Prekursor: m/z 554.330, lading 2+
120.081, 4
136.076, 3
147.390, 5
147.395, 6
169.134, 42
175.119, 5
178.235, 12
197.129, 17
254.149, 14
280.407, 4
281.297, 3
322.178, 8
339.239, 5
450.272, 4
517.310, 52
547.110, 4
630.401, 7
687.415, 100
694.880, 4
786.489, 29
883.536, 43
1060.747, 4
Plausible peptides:
1. [Gln->pyro-Glu]-QIPVGLSALAR, 99%
Chemical formula: C50H86N14O14 | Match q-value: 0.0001 | Protein's organism: Spodoptera frugiperda
Fragment ions: 175.119 [y_1] | 517.310 [y_5] | 630.401 [y_6] | 687.415 [y_7] | 786.489 [y_8] | 883.536 [y_9] | 322.178 [b_3] | 197.129 [a_2] | 254.149 [internal-PVG]

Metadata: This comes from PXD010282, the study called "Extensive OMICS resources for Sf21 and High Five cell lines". Species listed for the study: Spodoptera frugiperda and Trichoplusia ni. Sample conditions: strain: High Five; material: cells; extract: tryptic peptides, high pH reversed-phase prefractionated; method: MaxQuant Andromeda peak list, HCD FTMS. The proteins underwent trypsin digestion. Note that fragments of known charge are reported as if singly charged.